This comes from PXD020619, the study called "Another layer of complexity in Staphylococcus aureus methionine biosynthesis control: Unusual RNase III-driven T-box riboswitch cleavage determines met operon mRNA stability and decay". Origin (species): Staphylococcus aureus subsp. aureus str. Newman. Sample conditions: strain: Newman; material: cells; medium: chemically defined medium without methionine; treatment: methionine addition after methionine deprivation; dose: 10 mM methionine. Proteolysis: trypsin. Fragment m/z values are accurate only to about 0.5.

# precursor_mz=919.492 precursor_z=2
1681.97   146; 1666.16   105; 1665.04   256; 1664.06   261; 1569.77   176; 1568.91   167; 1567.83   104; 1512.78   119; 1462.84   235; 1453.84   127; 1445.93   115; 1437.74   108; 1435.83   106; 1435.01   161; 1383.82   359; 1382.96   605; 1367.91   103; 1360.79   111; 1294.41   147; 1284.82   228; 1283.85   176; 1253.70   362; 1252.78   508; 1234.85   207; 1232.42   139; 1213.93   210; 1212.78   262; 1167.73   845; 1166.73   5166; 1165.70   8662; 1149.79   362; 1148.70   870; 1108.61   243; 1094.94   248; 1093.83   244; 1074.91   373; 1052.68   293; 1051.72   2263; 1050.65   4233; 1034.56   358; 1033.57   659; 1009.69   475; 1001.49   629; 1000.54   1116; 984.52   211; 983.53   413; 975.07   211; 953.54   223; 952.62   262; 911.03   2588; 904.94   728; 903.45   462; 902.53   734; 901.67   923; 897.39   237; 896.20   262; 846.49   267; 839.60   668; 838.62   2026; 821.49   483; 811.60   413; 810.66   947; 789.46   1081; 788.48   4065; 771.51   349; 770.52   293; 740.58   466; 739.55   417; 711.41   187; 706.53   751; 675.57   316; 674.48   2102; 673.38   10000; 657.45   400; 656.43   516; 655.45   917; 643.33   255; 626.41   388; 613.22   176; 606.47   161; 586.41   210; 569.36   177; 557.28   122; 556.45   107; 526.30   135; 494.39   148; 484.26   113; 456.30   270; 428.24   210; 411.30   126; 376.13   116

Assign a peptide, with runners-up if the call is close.
  RLGEVALVPDDSPISNR, 0.99

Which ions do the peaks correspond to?
586.41 is y5, 673.38 is y6 +S, 788.48 is y7 +D, 1000.54 is y9 +PD, 1212.78 is y11 +LV, 456.30 is b4, 626.41 is b6 +VA, 739.55 is b7 +L, 838.62 is b8 +V, 1050.65 is b10 +PD, 1165.70 is b11 +D, 1252.78 is b12 +S, 1462.84 is b14 +PI, 655.45 is y6-H2O, 770.52 is y7-H2O, 771.51 is y7-NH3, 983.53 is y9-NH3, 821.49 is b8-NH3, 1033.57 is b10-NH3, 1148.70 is b11-NH3, 1234.85 is b12-H2O, 428.24 is a4, 810.66 is a8, 674.48 is y6+i, 789.46 is y7+i, 839.60 is b8+i, 984.52 is y9-NH3+i, 1001.49 is y9+i, 1034.56 is b10-NH3+i, 1051.72 is b10+i, 1149.79 is b11-NH3+i, 1166.73 is b11+i, 1213.93 is y11+i, 1253.70 is b12+i

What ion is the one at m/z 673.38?
The peak at m/z 673.38 is assigned to y6, which represents the last 6 residues (SPISNR), charge 1+.